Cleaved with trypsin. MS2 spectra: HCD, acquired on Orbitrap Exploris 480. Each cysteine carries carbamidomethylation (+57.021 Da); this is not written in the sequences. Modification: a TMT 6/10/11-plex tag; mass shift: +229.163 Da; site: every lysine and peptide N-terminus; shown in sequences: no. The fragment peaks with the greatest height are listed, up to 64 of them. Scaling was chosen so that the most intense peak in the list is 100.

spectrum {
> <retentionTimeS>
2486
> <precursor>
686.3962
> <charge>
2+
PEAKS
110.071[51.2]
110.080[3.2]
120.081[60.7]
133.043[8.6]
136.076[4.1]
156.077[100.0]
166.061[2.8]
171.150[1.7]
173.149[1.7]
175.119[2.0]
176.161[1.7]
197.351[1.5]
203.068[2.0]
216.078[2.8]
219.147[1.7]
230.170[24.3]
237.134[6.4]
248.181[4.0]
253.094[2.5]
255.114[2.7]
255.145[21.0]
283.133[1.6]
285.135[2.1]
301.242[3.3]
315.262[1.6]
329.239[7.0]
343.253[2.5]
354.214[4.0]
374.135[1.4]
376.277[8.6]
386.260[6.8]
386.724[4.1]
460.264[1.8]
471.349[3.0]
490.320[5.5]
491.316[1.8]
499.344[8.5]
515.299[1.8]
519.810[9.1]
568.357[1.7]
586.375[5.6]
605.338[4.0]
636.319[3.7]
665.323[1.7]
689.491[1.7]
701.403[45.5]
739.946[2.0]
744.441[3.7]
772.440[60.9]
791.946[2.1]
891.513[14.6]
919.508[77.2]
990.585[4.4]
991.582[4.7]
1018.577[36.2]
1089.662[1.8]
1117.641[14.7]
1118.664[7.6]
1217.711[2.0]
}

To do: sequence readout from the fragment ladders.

With m/z 686.3962 and charge 2+, the precursor has a neutral mass of 1370.778 Da.

y ladder as read from the C-terminus, with water plus a proton (19.018) as the base:
y1 156.077: +137.059 = H
y2 255.145: +99.068 = V
y3 354.214: +99.069 = V
Difference between MH+ and the last y ion: 1017.57 = residues left unassigned

b series (read from the N-terminus; start 1.007, a proton):
b1 329.239: +328.232 = V with the terminal +229.16
b2 386.260: +57.021 = G
b3 499.344: +113.084 = L/I
b4 586.375: +87.031 = S
b5 701.403: +115.028 = D
b6 772.440: +71.037 = A
b7 919.508: +147.068 = F
b8 1018.577: +99.069 = V
b9 1117.641: +99.064 = V
Mass difference, last b ion to MH+ minus H2O: 236.13 = a gap that could be H + V

Assigned peptide VGLSDAFVVVH, theoretical mass 1370.776 Da. Telling L from I takes more than these masses.

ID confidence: almost certain
Fragment ions:
* 156.077 = y1+
* 919.508 = b7+
* 772.440 = b6+
* 120.081 = imm(F)
* 110.071 = imm(H)
* 701.403 = b5+
* 1018.577 = b8+
* 230.170 = intact tag
* 255.145 = y2+
* 1117.641 = b9+
* 891.513 = a7+
* 499.344 = b3+
* 329.239 = b1+
* 386.260 = b2+
* 237.134 = y2-H2O+
* 586.375 = b4+
* 991.582 = a8+ iso1
* 990.585 = a8+
* 354.214 = y3+
* 744.441 = a6+
* 301.242 = a1+
* 471.349 = a3+
* 203.068 = internal SD